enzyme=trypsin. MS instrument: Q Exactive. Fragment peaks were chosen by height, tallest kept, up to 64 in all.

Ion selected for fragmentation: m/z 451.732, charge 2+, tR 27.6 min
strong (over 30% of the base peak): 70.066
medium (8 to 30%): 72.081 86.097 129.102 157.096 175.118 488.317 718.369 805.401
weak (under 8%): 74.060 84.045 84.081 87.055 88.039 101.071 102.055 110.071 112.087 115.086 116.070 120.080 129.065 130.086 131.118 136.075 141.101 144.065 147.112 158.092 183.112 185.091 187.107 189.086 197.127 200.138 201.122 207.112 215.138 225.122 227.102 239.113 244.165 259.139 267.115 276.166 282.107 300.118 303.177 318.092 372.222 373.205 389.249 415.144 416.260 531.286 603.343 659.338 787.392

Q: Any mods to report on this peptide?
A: No modification to report.

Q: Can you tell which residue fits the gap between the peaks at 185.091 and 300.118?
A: Subtraction gives 115.027, which matches the residue mass of aspartate (D) (115.027).

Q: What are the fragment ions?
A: y1 175.118, y2 276.166, y3 389.249, y4 488.317, y5 603.343, y6 718.369, y7 805.401, b2 185.091, b3 300.118, b4 415.144, y1-NH3 158.092, y2-NH3 259.139, y3-NH3 372.222, y7-H2O 787.392, b3-H2O 282.107, a2 157.096, internal-LT-H2O 197.127, internal-LT 215.138, internal-SDD 318.092, imm. P 70.066, imm. V 72.081, imm. T 74.060, imm. L/I 86.097, imm. D 88.039, imm. R-NH3 112.087

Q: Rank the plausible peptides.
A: PSDDVLTR (prob. 0.99)